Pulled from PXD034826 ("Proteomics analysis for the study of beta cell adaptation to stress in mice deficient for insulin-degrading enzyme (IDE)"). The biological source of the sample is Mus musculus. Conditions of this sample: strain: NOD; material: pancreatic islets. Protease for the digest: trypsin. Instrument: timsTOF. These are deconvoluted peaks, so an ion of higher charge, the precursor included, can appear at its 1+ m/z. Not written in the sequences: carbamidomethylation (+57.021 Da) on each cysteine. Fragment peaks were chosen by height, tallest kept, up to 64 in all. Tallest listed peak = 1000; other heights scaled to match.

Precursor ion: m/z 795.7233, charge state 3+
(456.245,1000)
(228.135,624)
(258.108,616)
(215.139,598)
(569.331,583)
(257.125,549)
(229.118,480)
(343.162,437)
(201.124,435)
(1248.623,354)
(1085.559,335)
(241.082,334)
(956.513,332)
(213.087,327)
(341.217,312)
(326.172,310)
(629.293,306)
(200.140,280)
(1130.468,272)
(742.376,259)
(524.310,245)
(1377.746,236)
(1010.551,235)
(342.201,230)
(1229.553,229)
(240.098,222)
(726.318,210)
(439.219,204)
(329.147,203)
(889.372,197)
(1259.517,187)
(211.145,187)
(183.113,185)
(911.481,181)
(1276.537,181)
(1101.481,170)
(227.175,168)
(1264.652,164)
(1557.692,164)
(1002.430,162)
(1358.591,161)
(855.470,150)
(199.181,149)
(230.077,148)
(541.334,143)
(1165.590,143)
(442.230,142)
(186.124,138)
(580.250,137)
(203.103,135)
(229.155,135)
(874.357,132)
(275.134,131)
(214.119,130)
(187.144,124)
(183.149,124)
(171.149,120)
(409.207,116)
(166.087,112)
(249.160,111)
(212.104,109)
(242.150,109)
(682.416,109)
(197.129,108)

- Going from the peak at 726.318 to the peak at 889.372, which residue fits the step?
  Gap: 163.054 | Match: tyrosine (Y) | Residue mass: 163.063

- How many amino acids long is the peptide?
  The peptide is 21 residues long.

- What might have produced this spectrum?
  LDINLLDNVVNCLYHGEGAQQ - 0.99

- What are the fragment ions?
  275.134 = y2 | 726.318 = y7 | 889.372 = y8 | 1276.537 = y11 | 229.118 = b2 | 342.201 = b3 | 456.245 = b4 | 569.331 = b5 | 682.416 = b6 | 911.481 = b8 | 1010.551 = b9 | 257.125 = y2-H2O | 258.108 = y2-NH3 | 329.147 = y3-NH3 | 1259.517 = y11-NH3 | 1358.591 = y12-NH3 | 439.219 = b4-NH3 | 201.124 = a2 | 541.334 = a5 | 341.217 = internal INL | 343.162 = internal DIN | 442.230 = internal LDNV

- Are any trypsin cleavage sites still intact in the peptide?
  There are none.

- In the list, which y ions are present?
  y2, y7, y8 and y11.